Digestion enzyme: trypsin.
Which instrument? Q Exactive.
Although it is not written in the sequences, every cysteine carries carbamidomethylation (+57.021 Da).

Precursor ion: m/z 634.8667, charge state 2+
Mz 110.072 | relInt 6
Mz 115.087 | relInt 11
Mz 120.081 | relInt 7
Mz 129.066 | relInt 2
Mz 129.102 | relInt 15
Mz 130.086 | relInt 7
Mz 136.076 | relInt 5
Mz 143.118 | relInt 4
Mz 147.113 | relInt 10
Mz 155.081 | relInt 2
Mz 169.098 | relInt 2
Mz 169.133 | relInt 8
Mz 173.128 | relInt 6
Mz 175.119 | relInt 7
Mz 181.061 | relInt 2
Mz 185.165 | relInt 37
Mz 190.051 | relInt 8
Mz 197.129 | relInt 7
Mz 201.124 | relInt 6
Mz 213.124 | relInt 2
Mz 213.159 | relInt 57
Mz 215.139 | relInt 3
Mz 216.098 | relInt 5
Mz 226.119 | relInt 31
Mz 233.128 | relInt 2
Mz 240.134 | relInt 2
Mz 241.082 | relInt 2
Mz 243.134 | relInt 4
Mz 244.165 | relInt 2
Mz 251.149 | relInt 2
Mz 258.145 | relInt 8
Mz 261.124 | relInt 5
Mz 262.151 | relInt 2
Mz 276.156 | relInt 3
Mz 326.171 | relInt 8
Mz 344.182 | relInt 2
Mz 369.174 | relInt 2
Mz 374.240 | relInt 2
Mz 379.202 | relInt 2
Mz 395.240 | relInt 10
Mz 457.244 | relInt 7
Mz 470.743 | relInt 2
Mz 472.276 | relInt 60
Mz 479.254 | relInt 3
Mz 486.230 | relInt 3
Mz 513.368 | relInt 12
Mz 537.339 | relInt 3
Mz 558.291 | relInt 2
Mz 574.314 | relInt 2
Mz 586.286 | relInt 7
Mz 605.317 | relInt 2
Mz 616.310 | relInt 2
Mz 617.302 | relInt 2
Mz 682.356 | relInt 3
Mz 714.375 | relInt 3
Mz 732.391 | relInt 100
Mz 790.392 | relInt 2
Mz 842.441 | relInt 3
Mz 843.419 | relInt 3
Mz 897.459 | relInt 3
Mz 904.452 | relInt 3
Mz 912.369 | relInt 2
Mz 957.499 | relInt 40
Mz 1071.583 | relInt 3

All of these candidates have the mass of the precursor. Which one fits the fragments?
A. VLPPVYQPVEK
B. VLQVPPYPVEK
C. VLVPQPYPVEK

Option C. In terms of matched b and y ions, the counts are 4 for A, 6 for B and 8 for C.

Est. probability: 99%
Explained peaks: y1-H2O at 129.102 | y1-NH3 at 130.086 | Y immonium at 136.076 | y1 at 147.113 | internal VP-CO at 169.133 | a2 at 185.165 | internal VP at 197.129 | b2 at 213.159 | internal PQ at 226.119 | internal PY-CO at 233.128 | y2-H2O at 258.145 | internal PY at 261.124 | y2 at 276.156 | internal PVE at 326.171 | internal PYPV at 457.244 | y8-NH3²⁺ at 470.743 | y4 at 472.276 | y8²⁺ at 479.254 | b5 at 537.339 | internal PYPVE at 586.286 | internal PQPYPV at 682.356 | y6-H2O at 714.375 | y6 at 732.391 | y7-H2O at 842.441 | y7-NH3 at 843.419 | y8 at 957.499